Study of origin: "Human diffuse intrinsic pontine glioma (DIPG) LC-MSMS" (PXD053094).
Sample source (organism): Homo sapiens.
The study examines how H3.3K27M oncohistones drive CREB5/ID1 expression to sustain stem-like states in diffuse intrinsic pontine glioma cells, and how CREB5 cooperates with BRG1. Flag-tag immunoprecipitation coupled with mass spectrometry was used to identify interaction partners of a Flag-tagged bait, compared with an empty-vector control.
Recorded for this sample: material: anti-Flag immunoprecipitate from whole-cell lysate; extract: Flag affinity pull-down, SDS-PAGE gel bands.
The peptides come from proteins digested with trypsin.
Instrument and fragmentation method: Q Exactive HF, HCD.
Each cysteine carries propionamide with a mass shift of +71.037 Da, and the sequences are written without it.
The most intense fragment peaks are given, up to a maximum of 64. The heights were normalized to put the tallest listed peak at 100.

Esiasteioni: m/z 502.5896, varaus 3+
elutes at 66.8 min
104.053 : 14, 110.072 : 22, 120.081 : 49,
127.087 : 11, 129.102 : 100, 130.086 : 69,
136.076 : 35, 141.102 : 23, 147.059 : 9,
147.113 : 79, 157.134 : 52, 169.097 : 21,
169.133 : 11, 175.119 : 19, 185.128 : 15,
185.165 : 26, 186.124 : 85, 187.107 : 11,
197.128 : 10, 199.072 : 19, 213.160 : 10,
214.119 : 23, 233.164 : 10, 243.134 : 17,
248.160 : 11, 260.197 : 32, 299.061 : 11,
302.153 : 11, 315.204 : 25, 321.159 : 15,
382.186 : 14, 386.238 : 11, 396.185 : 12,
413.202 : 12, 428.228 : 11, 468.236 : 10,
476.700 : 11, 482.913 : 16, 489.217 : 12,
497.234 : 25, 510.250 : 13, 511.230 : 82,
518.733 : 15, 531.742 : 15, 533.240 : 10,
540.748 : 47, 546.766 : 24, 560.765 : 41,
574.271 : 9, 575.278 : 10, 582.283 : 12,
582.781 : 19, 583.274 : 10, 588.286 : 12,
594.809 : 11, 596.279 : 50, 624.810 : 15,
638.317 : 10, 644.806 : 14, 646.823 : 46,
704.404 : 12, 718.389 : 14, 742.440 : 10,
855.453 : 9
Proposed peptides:
1. NVVLPTETEVAPAK with a calcium ion in place of two protons (+37.947 Da); the site is not settled: 40%
2. anything else: 60%
Peak assignments: 147.11 y1; 315.20 y3; 386.24 y4; 540.75 y10^2; 646.82 y12^2; 214.12 b2; 129.10 y1-18; 130.09 y1-17; 531.74 y10-18^2; 588.29 y11-18^2; 638.32 y12-17^2; 186.12 a2